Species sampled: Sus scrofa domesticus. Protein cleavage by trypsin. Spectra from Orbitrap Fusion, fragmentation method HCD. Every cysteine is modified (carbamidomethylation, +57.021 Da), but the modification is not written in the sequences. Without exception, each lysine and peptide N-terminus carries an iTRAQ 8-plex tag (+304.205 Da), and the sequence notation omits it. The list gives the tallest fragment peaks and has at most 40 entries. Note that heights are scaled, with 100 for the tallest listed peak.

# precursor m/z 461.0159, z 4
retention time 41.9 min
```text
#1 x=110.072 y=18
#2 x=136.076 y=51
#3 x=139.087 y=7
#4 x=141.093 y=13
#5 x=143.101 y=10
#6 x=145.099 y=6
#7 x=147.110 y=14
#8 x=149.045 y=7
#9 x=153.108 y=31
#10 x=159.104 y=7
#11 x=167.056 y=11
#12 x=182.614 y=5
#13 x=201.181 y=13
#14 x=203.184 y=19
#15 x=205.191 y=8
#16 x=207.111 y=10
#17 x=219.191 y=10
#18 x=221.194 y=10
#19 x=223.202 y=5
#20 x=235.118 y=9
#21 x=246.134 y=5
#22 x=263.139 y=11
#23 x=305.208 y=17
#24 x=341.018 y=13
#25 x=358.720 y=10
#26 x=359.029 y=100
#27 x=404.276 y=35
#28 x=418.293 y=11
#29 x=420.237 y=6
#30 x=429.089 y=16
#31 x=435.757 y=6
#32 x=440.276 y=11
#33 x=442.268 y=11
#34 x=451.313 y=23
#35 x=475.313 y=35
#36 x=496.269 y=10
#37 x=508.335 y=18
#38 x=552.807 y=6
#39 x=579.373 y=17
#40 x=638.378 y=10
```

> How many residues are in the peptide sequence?
12 residues.

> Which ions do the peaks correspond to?
y1 = 451.313; y2 = 508.335; y3 = 579.373; y4 2+ = 358.720; y6 2+ = 435.757; y8 2+ = 552.807; b1 = 404.276; b2 = 475.313; b3 = 638.378; imm(H) = 110.072; imm(Y) = 136.076

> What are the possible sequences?
VAYVSFGPHAGK - 99%

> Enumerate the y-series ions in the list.
y1, y2, y3, y4, y6 and y8.

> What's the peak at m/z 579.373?
The peak at m/z 579.373 is assigned to y3, which represents the last 3 residues (AGK), charge 1+.